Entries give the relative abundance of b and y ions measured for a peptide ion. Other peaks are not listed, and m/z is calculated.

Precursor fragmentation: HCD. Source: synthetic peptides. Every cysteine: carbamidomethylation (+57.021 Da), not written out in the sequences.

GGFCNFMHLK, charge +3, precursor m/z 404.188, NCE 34
[
(115.050 0.37) [b2];
(147.113 1.00) [y1];
(199.132 0.06) [y3++];
(260.197 0.59) [y2];
(262.119 0.19) [b3];
(338.186 0.08) [y5++];
(397.256 0.86) [y3];
(422.149 0.55) [b4];
(528.296 0.87) [y4];
(675.365 0.64) [y5];
(789.408 0.53) [y6];
(949.438 0.23) [y7]
]

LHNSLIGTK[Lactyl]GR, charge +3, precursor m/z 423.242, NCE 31
[
(175.119 0.18) [y1];
(216.632 0.01) [y3++];
(232.140 0.15) [y2];
(251.150 0.31) [b2];
(267.156 0.07) [y4++];
(283.158 0.01) [b5++];
(295.666 0.05) [y5++];
(352.208 0.04) [y6++];
(365.193 0.07) [b3];
(418.735 0.01) [b8++];
(432.257 0.18) [y3];
(452.225 0.35) [b4];
(452.267 0.01) [y8++];
(509.288 0.01) [y9++];
(533.304 0.16) [y4];
(547.304 0.29) [b10++];
(565.309 0.45) [b5];
(590.326 1.00) [y5];
(678.393 0.06) [b6];
(703.410 0.07) [y6];
(735.415 0.02) [b7];
(836.462 0.01) [b8]
]

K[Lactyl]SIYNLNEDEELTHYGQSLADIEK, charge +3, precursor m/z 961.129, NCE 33
[
(147.113 0.49) [y1];
(201.123 0.40) [b3++];
(276.155 0.40) [y2];
(288.155 0.90) [b2];
(389.239 0.25) [y3];
(401.239 1.00) [b3];
(504.266 0.33) [y4];
(575.304 0.20) [y5];
(775.420 0.22) [y7];
(866.923 0.22) [y15++];
(924.437 0.21) [y16++];
(960.500 0.66) [y9];
(1045.979 0.28) [y18++];
(1102.521 0.22) [y19++];
(1123.563 0.59) [y10];
(1159.543 0.45) [y20++];
(1260.622 0.26) [y11];
(1361.670 0.45) [y12]
]

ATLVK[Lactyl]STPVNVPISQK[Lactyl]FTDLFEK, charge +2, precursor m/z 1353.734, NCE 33
[
(147.113 0.31) [y1];
(173.092 0.15) [b2];
(276.155 0.24) [y2];
(286.176 0.95) [b3];
(385.245 1.00) [b4];
(423.224 0.38) [y3];
(536.308 0.45) [y4];
(585.361 0.27) [b5];
(651.335 0.31) [y5];
(752.383 0.43) [y6];
(899.451 0.55) [y7];
(1099.567 0.28) [y8];
(1227.626 0.10) [y9];
(1314.658 0.34) [y10];
(1524.794 0.94) [y12];
(1934.027 0.09) [y16]
]

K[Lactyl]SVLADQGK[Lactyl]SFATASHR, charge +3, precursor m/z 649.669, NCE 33
[
(156.593 0.01) [y2++];
(175.119 0.19) [y1];
(235.627 0.01) [y4++];
(286.151 0.03) [y5++];
(288.155 0.19) [b2];
(312.178 0.07) [y2];
(321.670 0.03) [y6++];
(343.690 0.01) [b6++];
(387.224 0.35) [b3];
(395.204 0.03) [y7++];
(399.210 0.18) [y3];
(436.230 0.01) [b8++];
(438.720 0.04) [y8++];
(470.247 0.21) [y4];
(500.308 0.10) [b4];
(536.288 0.01) [b9++];
(538.778 0.03) [y9++];
(567.289 0.03) [y10++];
(571.295 0.43) [y5];
(571.345 0.07) [b5];
(579.804 0.01) [b10++];
(631.318 0.06) [y11++];
(642.332 0.58) [y6];
(653.338 0.02) [b11++];
(686.372 0.07) [b6];
(688.831 0.05) [y12++];
(724.350 0.15) [y13++];
(780.892 0.14) [y14++];
(789.400 0.42) [y7];
(814.430 0.05) [b7];
(830.426 0.07) [y15++];
(871.452 0.08) [b8];
(873.942 0.05) [y16++];
(876.432 1.00) [y8];
(1071.568 0.02) [b9];
(1076.548 0.11) [y9];
(1133.570 0.28) [y10];
(1158.600 0.02) [b10];
(1261.628 0.05) [y11];
(1376.655 0.07) [y12];
(1447.692 0.05) [y13]
]

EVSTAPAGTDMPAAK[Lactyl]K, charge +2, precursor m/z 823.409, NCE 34
[
(147.113 0.21) [y1];
(229.118 0.29) [b2];
(316.150 0.04) [b3];
(347.229 0.22) [y2];
(418.266 0.17) [y3];
(489.303 0.07) [y4];
(579.795 0.20) [y11++];
(586.356 0.74) [y5];
(717.396 0.32) [y6];
(933.471 0.11) [y8];
(990.492 0.29) [y9];
(1061.530 0.15) [y10];
(1158.582 1.00) [y11];
(1229.620 0.08) [y12]
]

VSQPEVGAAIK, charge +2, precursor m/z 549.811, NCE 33
[
(147.113 0.08) [y1];
(187.108 0.05) [b2];
(230.150 0.01) [y5++];
(260.197 0.04) [y2];
(315.166 0.01) [b3];
(331.234 0.05) [y3];
(392.732 0.18) [y8++];
(402.271 0.03) [y4];
(412.219 0.01) [b4];
(459.293 0.18) [y5];
(558.361 0.14) [y6];
(687.404 0.08) [y7];
(784.456 1.00) [y8];
(912.515 0.02) [y9];
(999.547 0.07) [y10]
]

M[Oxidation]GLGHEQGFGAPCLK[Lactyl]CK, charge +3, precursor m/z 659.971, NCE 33
[
(147.113 1.00) [y1];
(205.064 0.30) [b2];
(318.148 0.24) [b3];
(385.169 0.11) [b7++];
(413.679 0.39) [b8++];
(487.213 0.15) [b9++];
(512.229 0.13) [b5];
(515.724 0.62) [b10++];
(551.243 0.08) [b11++];
(641.271 0.23) [b6];
(769.330 0.33) [b7];
(826.351 0.94) [b8];
(887.424 0.30) [y15++];
(973.420 0.16) [b9];
(1030.441 0.42) [b10];
(1101.478 0.56) [b11]
]

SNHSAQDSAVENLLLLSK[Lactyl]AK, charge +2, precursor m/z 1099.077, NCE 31
[
(147.113 0.06) [y1];
(218.150 0.28) [y2];
(339.141 0.34) [b3];
(418.266 0.17) [y3];
(426.173 0.44) [b4];
(497.210 0.33) [b5];
(499.220 0.27) [b10++];
(505.298 1.00) [y4];
(563.742 0.14) [b11++];
(618.382 0.32) [y5];
(620.763 0.02) [b12++];
(625.269 0.11) [b6];
(677.305 0.23) [b13++];
(731.466 0.20) [y6];
(740.296 0.19) [b7];
(827.328 0.03) [b8];
(844.550 0.12) [y7];
(890.447 0.11) [b17++];
(898.365 0.12) [b9];
(997.433 0.15) [b10];
(998.539 0.41) [y18++];
(1071.677 0.17) [y9];
(1126.476 0.12) [b11];
(1200.720 0.27) [y10];
(1299.788 0.01) [y11];
(1353.603 0.05) [b13];
(1457.857 0.10) [y13];
(1466.687 0.04) [b14];
(1572.884 0.16) [y14];
(1579.771 0.18) [b15];
(1692.855 0.04) [b16];
(1700.943 0.01) [y15];
(1771.980 0.04) [y16];
(1779.887 0.02) [b17];
(1859.012 0.10) [y17]
]

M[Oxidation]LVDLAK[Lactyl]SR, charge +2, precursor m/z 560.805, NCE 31
[
(175.119 0.15) [y1];
(261.127 0.52) [b2];
(262.151 0.21) [y2];
(323.698 0.01) [y5++];
(360.195 0.43) [b3];
(430.745 0.01) [y7++];
(462.267 0.13) [y3];
(475.222 0.11) [b4];
(533.304 0.38) [y4];
(588.306 0.02) [b5];
(646.388 0.31) [y5];
(659.343 0.01) [b6];
(761.415 1.00) [y6];
(859.459 0.02) [b7];
(860.484 0.81) [y7];
(973.568 0.10) [y8]
]